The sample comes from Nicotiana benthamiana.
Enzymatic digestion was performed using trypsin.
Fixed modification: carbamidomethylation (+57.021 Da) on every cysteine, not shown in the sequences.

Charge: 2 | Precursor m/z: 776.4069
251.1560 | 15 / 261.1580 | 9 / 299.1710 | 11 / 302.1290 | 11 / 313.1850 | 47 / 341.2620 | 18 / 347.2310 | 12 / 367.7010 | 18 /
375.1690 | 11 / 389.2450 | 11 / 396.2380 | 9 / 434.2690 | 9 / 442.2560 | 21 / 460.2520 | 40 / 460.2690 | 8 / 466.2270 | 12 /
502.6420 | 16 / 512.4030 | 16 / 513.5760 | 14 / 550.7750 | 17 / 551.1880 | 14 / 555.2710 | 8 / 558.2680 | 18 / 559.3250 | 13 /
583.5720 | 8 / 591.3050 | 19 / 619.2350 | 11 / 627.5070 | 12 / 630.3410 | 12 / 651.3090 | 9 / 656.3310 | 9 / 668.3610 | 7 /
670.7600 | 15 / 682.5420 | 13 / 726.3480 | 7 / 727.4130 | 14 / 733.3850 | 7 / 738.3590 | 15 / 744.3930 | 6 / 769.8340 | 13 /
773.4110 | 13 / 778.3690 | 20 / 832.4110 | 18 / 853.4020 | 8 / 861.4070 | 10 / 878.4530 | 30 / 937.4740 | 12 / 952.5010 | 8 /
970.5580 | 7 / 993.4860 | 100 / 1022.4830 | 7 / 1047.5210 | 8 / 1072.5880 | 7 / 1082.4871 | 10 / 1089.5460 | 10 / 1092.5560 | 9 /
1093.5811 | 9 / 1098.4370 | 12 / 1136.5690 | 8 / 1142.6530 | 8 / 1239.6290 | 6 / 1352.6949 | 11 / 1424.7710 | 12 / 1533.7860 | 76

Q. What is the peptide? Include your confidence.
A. QAIFVDSSISDTIR [99%]

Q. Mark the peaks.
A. 389.2450 is y3 +TIR | 591.3050 is y5 +SD | 878.4530 is y8 +SSI | 993.4860 is y9 +D | 1092.5560 is y10 +V | 1239.6290 is y11 +F | 1352.6949 is y12 +I | 313.1850 is b3 +QAI | 460.2520 is b4 +F | 559.3250 is b5 +V | 773.4110 is y7-H2O | 656.3310 is b6-H2O

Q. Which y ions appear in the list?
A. y3, y5, y8, y9, y10, y11 and y12.

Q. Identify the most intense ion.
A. The peak at m/z 993.4860 belongs to y9, i.e. the last 9 residues (DSSISDTIR), charge 1+.

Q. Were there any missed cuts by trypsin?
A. Missed sites: 0.

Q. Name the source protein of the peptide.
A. Protein VACUOLELESS1 (LOC104237844, A0A1U7XTY9, Nicotiana sylvestris), residues 690 to 703 (other genes whose proteins hold it: 2).